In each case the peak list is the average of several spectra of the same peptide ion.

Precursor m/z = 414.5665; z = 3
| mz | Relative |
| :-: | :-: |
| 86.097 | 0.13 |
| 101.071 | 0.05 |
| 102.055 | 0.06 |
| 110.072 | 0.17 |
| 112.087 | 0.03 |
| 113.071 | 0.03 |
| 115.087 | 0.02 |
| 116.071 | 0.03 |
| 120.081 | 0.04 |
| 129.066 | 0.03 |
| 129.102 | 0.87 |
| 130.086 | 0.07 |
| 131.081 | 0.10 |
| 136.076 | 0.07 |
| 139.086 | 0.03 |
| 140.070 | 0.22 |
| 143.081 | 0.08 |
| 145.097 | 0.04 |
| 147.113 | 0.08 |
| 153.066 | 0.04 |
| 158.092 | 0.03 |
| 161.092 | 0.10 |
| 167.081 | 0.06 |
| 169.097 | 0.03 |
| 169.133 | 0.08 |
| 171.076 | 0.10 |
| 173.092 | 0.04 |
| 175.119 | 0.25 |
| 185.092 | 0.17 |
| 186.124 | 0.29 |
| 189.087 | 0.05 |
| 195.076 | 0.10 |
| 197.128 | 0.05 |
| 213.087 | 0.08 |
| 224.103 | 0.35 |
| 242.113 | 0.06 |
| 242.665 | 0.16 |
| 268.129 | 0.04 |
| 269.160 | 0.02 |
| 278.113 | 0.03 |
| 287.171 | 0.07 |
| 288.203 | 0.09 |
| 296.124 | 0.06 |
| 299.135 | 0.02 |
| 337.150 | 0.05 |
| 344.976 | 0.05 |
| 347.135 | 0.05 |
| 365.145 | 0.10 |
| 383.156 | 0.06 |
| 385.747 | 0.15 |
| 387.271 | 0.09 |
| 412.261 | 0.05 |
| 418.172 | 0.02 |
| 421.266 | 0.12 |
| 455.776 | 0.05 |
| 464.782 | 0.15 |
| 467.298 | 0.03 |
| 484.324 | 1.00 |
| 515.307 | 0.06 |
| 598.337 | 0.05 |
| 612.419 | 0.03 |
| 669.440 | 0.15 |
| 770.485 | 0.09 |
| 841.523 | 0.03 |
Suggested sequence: E[Glu->pyro-Glu]TTSATGKPVLR (99%)
PTMs: cyclisation to pyroglutamate on E1
Molecular formula: C53H92N16O18
Intensity explained: 58%
Backbone bonds with an ion: 10 of 11
Protein match: Uncharacterized lipoprotein YdcL (ydcL, P64451)
Position in protein: 43-54
Identified fragments: 175.119 y1+; 288.203 y2+; 387.271 y3+; 484.324 y4+; 242.665 y4++; 612.419 y5+; 669.440 y6+; 770.485 y7+; 385.747 y7++; 841.523 y8+; 421.266 y8++; 464.782 y9++; 515.307 y10++; 213.087 b2+; 158.092 y1-NH3+; 467.298 y4-NH3+; 412.261 y8-H2O++; 455.776 y9-H2O++; 195.076 b2-H2O+; 296.124 b3-H2O+; 383.156 b4-H2O+; 185.092 a2+; 145.097 AT-CO internal; 161.092 TS-CO internal; 169.133 PV-CO internal; 171.076 TS-H2O internal; 173.092 AT internal; 186.124 GK internal; 189.087 TS internal; 197.128 PV internal; 269.160 TGK-H2O internal; 287.171 TGK internal; 86.097 imm(L/I); 112.087 imm(R-NH3)

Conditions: Species sampled: Escherichia coli. Fragmentation | HCD.